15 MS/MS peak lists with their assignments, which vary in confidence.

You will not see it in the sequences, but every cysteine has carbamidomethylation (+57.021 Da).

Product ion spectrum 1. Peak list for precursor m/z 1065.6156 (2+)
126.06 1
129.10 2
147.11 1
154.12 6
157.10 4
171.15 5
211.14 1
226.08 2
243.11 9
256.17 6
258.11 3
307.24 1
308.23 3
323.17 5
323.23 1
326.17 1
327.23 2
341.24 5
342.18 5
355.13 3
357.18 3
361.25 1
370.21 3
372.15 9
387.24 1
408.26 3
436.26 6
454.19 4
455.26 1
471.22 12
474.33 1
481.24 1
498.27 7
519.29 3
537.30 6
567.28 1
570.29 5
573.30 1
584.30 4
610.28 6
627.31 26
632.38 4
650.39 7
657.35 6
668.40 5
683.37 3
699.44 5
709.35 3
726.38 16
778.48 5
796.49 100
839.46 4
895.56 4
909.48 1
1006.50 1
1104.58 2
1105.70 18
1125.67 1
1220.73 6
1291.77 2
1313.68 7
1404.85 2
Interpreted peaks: 129.10 a1 | 147.11 y1 | 157.10 b1 | 211.14 internal-PL | 243.11 internal-NQ | 256.17 b2 | 258.11 internal-QE | 323.17 internal-PPQ | 326.17 internal-DPL | 342.18 internal-VNQ | 357.18 internal-QEV | 361.25 y3 | 370.21 b3 | 372.15 internal-NQE | 436.26 internal-PPQL | 471.22 internal-VNQE | 474.33 y4 | 481.24 b4-NH3 | 498.27 b4 | 537.30 internal-PPQLT | 610.28 b5-NH3 | 627.31 b5 | 632.38 internal-PLVPPQ | 650.39 internal-PPQLTI | 699.44 y6 | 709.35 b6-NH3 | 726.38 b6 | 778.48 y7-H2O | 796.49 y7 | 839.46 b7 | 895.56 y8 | 1104.58 b10-H2O | 1105.70 y10 | 1220.73 y11 | 1291.77 y12 | 1404.85 y13
Possible identities:
#1 [+43.0058]-LVNQEVLADPLVPPQLTIK (85%)
#2 another sequence or form (15%)
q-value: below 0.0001; Protein: NADH-ubiquinone oxidoreductase 75 kDa subunit, mitochondrial (Ndufs1, Q91VD9)

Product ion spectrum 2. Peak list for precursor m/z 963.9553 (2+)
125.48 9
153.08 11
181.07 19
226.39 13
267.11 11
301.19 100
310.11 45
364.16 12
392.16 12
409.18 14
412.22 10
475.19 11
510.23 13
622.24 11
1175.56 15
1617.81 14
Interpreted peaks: 153.08 a1 | 181.07 b1 | 301.19 y3 | 310.11 b2 | 409.18 b3 | 412.22 y4-NH3 | 510.23 b4 | 1175.56 y11 | 1617.81 y15
Possible identities:
#1 [+43.0058]-HEVTEISNTDVETQPGK (40%)
#2 another sequence or form (60%)

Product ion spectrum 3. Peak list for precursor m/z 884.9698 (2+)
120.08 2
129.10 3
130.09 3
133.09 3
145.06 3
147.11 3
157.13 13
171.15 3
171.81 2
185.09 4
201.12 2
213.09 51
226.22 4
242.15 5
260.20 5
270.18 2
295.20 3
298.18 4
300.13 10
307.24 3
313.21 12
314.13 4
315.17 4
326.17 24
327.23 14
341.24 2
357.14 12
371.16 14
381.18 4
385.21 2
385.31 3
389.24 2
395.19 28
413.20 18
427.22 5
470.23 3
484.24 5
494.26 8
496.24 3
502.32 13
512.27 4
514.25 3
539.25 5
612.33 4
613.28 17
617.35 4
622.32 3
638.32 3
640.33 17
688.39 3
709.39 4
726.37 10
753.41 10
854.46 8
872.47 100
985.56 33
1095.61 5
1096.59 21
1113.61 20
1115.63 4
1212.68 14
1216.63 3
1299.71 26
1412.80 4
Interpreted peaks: 129.10 y1-H2O | 130.09 y1-NH3 | 145.06 b1 | 147.11 y1 | 185.09 internal-PS | 201.12 internal-LS | 213.09 internal-PD | 242.15 internal-QL | 260.20 y2 | 298.18 internal-LPS | 315.17 internal-SVQ | 326.17 internal-PDL | 357.14 b3 | 371.16 internal-PSAD | 389.24 y3 | 413.20 internal-PDLS | 470.23 b4 | 484.24 internal-PSADL | 502.32 y4 | 512.27 internal-PDLSV | 539.25 b5-H2O | 613.28 internal-PSADLE | 617.35 y5 | 638.32 b6-H2O | 640.33 internal-PDLSVQ | 688.39 y6 | 854.46 y8-H2O | 872.47 y8 | 985.56 y9 | 1095.61 y10-H2O | 1096.59 y10-NH3 | 1113.61 y10 | 1212.68 y11 | 1299.71 y12 | 1412.80 y13
Possible identities:
#1 [+43.0058]-TPDLSVQLPSADLELK (85%)
#2 another sequence or form (15%)
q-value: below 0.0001; Protein: AHNAK nucleoprotein 2 (Ahnak2, A0A7N9VR94)

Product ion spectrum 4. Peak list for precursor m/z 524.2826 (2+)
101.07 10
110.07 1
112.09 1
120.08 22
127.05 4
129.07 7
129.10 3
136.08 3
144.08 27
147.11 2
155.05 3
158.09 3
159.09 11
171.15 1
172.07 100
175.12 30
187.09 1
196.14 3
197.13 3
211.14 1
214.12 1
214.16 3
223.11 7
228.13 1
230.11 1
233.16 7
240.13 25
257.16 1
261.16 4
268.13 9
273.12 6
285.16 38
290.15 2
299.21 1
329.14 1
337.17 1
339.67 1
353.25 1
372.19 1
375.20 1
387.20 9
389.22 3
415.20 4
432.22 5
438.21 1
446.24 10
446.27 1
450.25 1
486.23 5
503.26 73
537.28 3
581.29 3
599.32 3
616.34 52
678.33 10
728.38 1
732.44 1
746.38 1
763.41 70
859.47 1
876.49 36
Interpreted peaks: 101.07 imm. Q | 112.09 imm. R-NH3 | 120.08 imm. F | 144.08 a1 | 158.09 y1-NH3 | 172.07 b1 | 175.12 y1 | 214.12 internal-GGV | 228.13 internal-LGG | 233.16 internal-IF-CO | 257.16 a2 | 261.16 internal-IF | 268.13 b2-NH3 | 273.12 y2-NH3 | 285.16 b2 | 290.15 y2 | 329.14 internal-GGVD | 372.19 y3-NH3 | 375.20 internal-FLGG | 389.22 y3 | 415.20 b3-NH3 | 432.22 b3 | 446.24 y4 | 486.23 y5-NH3 | 503.26 y5 | 599.32 y6-NH3 | 616.34 y6 | 746.38 y7-NH3 | 763.41 y7 | 859.47 y8-NH3 | 876.49 y8
Possible identities:
#1 [+43.0058]-QIFLGGVDR (90%)
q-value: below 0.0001; Protein: ADP/ATP translocase 1 (Slc25a4, P48962)

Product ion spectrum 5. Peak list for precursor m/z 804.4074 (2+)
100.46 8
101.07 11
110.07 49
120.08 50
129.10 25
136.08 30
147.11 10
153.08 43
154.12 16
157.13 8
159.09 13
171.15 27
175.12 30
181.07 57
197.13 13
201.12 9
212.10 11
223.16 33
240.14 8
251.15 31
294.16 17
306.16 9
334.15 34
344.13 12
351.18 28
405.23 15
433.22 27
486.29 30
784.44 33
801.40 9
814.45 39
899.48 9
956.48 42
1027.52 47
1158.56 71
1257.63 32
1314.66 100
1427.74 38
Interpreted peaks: 110.07 imm. H | 120.08 imm. F | 136.08 imm. Y | 153.08 a1 | 175.12 y1 | 181.07 b1 | 294.16 b2 | 351.18 b3 | 784.44 y6 | 956.48 y8 | 1027.52 y9 | 1158.56 y10 | 1257.63 y11 | 1314.66 y12 | 1427.74 y13
Possible identities:
#1 [+43.0058]-HLGVMAGDIYSVFR (90%)
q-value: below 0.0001; Protein: Perilipin-2 (Plin2, P43883)

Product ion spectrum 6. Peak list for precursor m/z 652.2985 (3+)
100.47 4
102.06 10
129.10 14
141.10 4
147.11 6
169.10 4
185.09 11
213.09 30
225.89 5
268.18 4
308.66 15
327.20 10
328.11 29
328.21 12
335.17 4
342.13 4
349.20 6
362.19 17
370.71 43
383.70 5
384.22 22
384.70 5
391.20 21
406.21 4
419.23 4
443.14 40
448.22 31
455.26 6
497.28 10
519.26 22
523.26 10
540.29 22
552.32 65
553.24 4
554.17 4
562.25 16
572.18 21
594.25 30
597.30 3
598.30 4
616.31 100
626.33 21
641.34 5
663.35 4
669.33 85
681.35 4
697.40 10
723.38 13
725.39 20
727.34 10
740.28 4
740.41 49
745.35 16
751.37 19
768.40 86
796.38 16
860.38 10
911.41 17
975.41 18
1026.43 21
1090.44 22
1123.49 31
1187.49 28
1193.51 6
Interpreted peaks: 102.06 imm. E | 129.10 y1-H2O | 141.10 internal-PA-CO | 147.11 y1 | 169.10 internal-PA | 185.09 internal-PD-CO | 213.09 internal-PD | 308.66 y6 2+ | 327.20 y3-CH4SO | 328.11 internal-PDD | 328.21 b2 | 335.17 b5 2+ | 342.13 internal-PDE | 384.22 y4-CH4SO | 384.70 b6 2+ | 391.20 y3 | 443.14 internal-PDDD | 448.22 y4 | 455.26 y5-CH4SO | 519.26 y5 | 523.26 b4-NH3 | 540.29 b4 | 552.32 y6-CH4SO | 562.25 y11-CH4SO 2+ | 572.18 internal-PDDDE | 594.25 y11 2+ | 616.31 y6 | 641.34 a5 | 669.33 b5 | 681.35 y7-CH4SO | 727.34 y7-H2O | 740.41 a6 | 745.35 y7 | 751.37 b6-NH3 | 768.40 b6 | 796.38 y8-CH4SO | 860.38 y8 | 911.41 y9-CH4SO | 975.41 y9 | 1026.43 y10-CH4SO | 1090.44 y10 | 1123.49 y11-CH4SO | 1187.49 y11 | 1193.51 b10-NH3
Possible identities:
#1 [+43.0058]-KRPDEVPDDDEPAGPM[+15.9949]K (80%)
#2 another sequence or form (20%)

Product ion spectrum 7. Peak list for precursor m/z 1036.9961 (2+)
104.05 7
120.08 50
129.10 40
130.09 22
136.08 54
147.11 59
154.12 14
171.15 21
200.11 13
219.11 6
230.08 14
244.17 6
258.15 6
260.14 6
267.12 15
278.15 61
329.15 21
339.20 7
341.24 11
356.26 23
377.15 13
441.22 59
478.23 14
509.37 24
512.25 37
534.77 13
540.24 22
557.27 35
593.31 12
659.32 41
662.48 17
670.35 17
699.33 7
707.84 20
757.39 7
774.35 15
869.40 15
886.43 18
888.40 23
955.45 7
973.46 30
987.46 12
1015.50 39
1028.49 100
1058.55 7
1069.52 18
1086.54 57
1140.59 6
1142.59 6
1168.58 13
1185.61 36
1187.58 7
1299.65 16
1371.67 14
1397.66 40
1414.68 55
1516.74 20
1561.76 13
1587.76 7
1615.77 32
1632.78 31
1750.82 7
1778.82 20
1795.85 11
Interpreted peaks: 104.05 imm. M | 120.08 imm. F | 129.10 y1-H2O | 130.09 y1-NH3 | 136.08 imm. Y | 147.11 y1 | 200.11 b1 | 219.11 internal-FA | 230.08 internal-ND | 260.14 y2-H2O | 278.15 y2 | 329.15 internal-VND | 377.15 internal-NDF | 441.22 y3 | 478.23 b8-H2O 2+ | 512.25 y4 | 534.77 b9-H2O 2+ | 540.24 b4-NH3 | 557.27 b4 | 593.31 b10 2+ | 659.32 y5 | 670.35 b5 | 699.33 b12-NH3 2+ | 707.84 b12 2+ | 757.39 b6 | 774.35 y6 | 869.40 b7-NH3 | 886.43 b7 | 888.40 y7 | 955.45 b8-H2O | 973.46 b8 | 987.46 y8 | 1028.49 precursor-NH3 2+ | 1058.55 a9 | 1069.52 b9-NH3 | 1086.54 b9 | 1168.58 b10-NH3 | 1185.61 b10 | 1187.58 y10 | 1299.65 b11 | 1397.66 b12-NH3 | 1414.68 b12 | 1516.74 y13 | 1561.76 b13 | 1615.77 b14-NH3 | 1632.78 b14 | 1778.82 b15-NH3 | 1795.85 b15
Possible identities:
#1 [+43.0058]-RLEDLSESIVNDFAYMK (75%)
#2 another sequence or form (25%)

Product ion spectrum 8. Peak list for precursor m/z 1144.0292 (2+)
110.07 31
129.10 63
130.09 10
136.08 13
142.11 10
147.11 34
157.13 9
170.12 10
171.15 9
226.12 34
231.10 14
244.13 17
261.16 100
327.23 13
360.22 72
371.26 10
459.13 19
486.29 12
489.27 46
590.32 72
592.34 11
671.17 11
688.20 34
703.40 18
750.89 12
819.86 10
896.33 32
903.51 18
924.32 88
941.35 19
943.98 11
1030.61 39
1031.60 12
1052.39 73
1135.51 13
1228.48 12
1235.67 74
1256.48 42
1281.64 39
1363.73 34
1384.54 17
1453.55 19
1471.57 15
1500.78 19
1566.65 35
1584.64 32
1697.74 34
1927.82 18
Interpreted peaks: 110.07 imm. H | 129.10 y1-H2O | 130.09 y1-NH3 | 147.11 y1 | 231.10 internal-TE | 244.13 y2-NH3 | 261.16 y2 | 360.22 y3 | 459.13 b5 | 489.27 y4 | 590.32 y5 | 671.17 b8-NH3 | 688.20 b8 | 703.40 y6 | 750.89 y13 2+ | 896.33 a10 | 903.51 y8 | 924.32 b10 | 1052.39 b11 | 1135.51 precursor-NH3 2+ | 1228.48 a13 | 1235.67 y11 | 1256.48 b13 | 1363.73 y12 | 1384.54 b14 | 1453.55 b15-H2O | 1471.57 b15 | 1500.78 y13 | 1566.65 b16-H2O | 1584.64 b16 | 1697.74 b17 | 1927.82 b19
Possible identities:
#1 CSGN[-17.0265]GGGDVHQGFQSLLTEVNK (65%)
#2 another sequence or form (35%)

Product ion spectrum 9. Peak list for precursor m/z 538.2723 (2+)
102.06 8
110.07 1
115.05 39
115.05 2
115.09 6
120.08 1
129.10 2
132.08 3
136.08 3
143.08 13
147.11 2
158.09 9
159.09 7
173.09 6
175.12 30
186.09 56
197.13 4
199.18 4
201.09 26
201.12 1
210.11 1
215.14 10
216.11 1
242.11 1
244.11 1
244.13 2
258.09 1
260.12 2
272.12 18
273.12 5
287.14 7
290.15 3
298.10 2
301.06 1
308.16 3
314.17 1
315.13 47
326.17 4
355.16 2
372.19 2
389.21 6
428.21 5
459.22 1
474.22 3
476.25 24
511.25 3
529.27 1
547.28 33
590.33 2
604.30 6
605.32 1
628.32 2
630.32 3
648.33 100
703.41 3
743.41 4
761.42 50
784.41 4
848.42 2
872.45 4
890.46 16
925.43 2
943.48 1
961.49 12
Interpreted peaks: 102.06 imm. E | 115.05 b1 | 158.09 a2 | 173.09 internal-TA | 175.12 y1 | 186.09 b2 | 197.13 internal-IT-H2O | 201.09 internal-AE | 215.14 internal-IT | 242.11 internal-TAS-H2O | 260.12 internal-TAS | 273.12 y2-NH3 | 287.14 a3 | 290.15 y2 | 314.17 internal-AEI | 315.13 b3 | 372.19 y3-NH3 | 389.21 y3 | 428.21 b4 | 459.22 y4-NH3 | 476.25 y4 | 511.25 b5-H2O | 547.28 y5 | 630.32 y6-H2O | 648.33 y6 | 743.41 y7-H2O | 761.42 y7 | 872.45 y8-H2O | 890.46 y8 | 943.48 y9-H2O | 961.49 y9
Possible identities:
#1 [+43.0058]-AAEITASVDR (90%)
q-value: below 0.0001; Protein: Tetraspanin-11 (Tspan11, Q9D1D1)

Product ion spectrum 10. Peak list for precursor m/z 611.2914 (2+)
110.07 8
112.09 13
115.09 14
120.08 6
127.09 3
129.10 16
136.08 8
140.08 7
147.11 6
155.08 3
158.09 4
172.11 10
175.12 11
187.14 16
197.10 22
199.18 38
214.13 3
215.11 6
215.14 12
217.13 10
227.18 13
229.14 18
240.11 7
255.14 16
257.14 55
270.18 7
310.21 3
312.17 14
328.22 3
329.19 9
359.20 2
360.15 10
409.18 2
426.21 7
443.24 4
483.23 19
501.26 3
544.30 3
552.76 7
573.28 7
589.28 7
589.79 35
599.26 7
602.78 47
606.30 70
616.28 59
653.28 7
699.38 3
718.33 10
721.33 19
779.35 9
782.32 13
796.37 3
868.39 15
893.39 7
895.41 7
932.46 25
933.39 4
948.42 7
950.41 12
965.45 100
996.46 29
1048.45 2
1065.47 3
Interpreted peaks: 112.09 imm. R-NH3 | 120.08 imm. F | 127.09 internal-GP-CO | 136.08 imm. Y | 155.08 internal-GP | 158.09 y1-NH3 | 175.12 y1 | 229.14 a2 | 240.11 b2-NH3 | 255.14 y2-NH3 | 257.14 b2 | 312.17 y3-NH3 | 329.19 y3 | 360.15 internal-PFD | 426.21 y4-NH3 | 443.24 y4 | 483.23 y8 2+ | 501.26 b4 | 552.76 y9-NH3 2+ | 589.28 y5-NH3 | 599.26 b5-NH3 | 602.78 precursor-NH3 2+ | 606.30 y5 | 616.28 b5 | 721.33 y6 | 779.35 b6 | 868.39 y7 | 893.39 b7 | 933.39 b8-NH3 | 948.42 y8-NH3 | 950.41 b8 | 965.45 y8
Possible identities:
#1 [+43.0058]-GRPFDYNGPR (85%)
#2 another sequence or form (15%)
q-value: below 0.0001; Protein: Protein disulfide-isomerase A4 (Pdia4, P08003)

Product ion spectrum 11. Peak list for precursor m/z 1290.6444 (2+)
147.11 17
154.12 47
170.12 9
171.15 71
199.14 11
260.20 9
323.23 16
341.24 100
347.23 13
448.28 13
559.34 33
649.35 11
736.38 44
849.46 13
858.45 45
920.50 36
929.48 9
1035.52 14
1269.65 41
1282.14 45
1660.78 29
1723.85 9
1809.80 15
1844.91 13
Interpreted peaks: 147.11 y1 | 260.20 y2 | 347.23 y3 | 448.28 y4 | 559.34 b4 | 649.35 y6 | 736.38 y7 | 849.46 y8 | 858.45 b7 | 920.50 y9 | 929.48 b8 | 1035.52 y10 | 1282.14 precursor-NH3 2+ | 1660.78 b15 | 1844.91 b17
Possible identities:
#1 [+43.0058]-VLFRPSDATNSSNLDALSSNTSLK (85%)
#2 another sequence or form (15%)
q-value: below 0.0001; Protein: ER membrane protein complex subunit 5 (Mmgt1, Q8K273)

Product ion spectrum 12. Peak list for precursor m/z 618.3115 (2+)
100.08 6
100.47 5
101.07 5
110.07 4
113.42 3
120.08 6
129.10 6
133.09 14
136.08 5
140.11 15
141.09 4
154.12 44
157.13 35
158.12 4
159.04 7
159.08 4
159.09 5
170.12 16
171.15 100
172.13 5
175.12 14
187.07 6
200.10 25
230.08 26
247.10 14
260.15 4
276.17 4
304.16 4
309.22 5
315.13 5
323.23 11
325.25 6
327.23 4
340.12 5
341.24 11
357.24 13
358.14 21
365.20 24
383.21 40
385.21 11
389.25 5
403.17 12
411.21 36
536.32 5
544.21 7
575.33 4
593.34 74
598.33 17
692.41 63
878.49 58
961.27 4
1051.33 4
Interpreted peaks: 101.07 imm. Q | 120.08 imm. F | 159.04 b1 | 159.09 imm. W | 175.12 y1 | 230.08 b2 | 276.17 y2 | 304.16 internal-VGF | 340.12 b3-H2O | 358.14 b3 | 389.25 y3 | 536.32 y4 | 544.21 b4 | 575.33 y5-H2O | 593.34 y5 | 692.41 y6 | 878.49 y7
Possible identities:
#1 [+43.0058]-DAQWVGFITR (80%)
#2 another sequence or form (20%)

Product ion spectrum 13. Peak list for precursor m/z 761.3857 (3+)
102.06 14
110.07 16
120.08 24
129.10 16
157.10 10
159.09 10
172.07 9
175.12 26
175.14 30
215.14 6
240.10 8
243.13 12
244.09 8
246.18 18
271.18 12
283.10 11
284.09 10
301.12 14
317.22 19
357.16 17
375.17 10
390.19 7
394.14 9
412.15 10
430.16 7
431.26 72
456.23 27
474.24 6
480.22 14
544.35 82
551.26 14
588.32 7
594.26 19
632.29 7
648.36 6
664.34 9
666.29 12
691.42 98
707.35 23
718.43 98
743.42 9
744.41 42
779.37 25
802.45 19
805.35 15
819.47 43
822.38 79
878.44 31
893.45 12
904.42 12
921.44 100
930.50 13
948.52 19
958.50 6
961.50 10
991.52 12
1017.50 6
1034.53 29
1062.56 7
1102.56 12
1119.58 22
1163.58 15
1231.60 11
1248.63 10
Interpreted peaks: no ion series assigned
Possible identities: not identified

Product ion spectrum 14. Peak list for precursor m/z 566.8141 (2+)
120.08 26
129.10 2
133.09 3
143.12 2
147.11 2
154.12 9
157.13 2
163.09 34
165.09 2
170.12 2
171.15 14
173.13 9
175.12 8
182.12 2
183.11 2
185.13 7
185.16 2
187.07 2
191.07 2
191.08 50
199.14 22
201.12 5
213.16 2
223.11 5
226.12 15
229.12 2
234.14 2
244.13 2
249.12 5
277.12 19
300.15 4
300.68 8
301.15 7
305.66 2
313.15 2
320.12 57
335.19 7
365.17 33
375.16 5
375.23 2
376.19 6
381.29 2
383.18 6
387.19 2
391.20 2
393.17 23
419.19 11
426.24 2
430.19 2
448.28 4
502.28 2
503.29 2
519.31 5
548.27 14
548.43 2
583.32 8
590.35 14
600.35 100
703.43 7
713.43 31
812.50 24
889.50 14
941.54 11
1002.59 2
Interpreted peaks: 129.10 y1-H2O | 147.11 y1 | 226.12 b2-H2O | 234.14 y2 | 244.13 b2 | 301.15 b3 | 335.19 y3 | 430.19 b4 | 448.28 y4 | 519.31 y5 | 590.35 y6 | 703.43 y7 | 889.50 y9 | 1002.59 y10
Possible identities:
#1 [+43.0058]-SLGEIAALTSK (40%)
#2 another sequence or form (60%)

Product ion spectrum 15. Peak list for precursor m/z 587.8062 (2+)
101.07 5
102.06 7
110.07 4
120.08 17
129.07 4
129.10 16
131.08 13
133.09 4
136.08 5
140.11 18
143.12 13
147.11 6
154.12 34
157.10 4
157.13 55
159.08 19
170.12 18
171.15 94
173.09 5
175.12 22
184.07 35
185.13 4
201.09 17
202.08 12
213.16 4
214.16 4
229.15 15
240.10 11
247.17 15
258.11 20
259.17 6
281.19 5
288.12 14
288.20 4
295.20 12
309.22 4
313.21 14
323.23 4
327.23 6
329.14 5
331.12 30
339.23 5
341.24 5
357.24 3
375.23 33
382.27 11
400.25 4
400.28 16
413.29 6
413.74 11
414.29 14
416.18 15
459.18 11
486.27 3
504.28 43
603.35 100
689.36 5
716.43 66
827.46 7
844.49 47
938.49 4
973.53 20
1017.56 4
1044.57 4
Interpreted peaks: 101.07 imm. Q | 102.06 imm. E | 173.09 internal-AE-CO | 175.12 y1 | 184.07 b2-H2O | 201.09 internal-AE | 202.08 b2 | 213.16 internal-IV | 240.10 internal-EQ-H2O | 258.11 internal-EQ | 288.20 y2 | 329.14 internal-AEQ | 331.12 b3 | 375.23 y3 | 413.74 y7-H2O 2+ | 459.18 b4 | 486.27 y4-H2O | 504.28 y4 | 603.35 y5 | 716.43 y6 | 827.46 y7-NH3 | 844.49 y7 | 973.53 y8 | 1044.57 y9
Possible identities:
#1 [+43.0058]-SAEQIVESIR (90%)
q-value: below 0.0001; Protein: Protein SCO2 homolog, mitochondrial (Sco2, Q8VCL2)

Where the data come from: organism=Mus musculus. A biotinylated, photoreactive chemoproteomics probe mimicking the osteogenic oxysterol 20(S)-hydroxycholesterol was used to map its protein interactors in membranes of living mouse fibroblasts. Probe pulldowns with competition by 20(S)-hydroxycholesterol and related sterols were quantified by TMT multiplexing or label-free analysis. Experimental condition: strain: NIH3T3; material: cell lysate; extract: biotinylated 20(S)-hydroxycholesterol probe pulldown. The protease here was trypsin. Method used for fragmentation: HCD.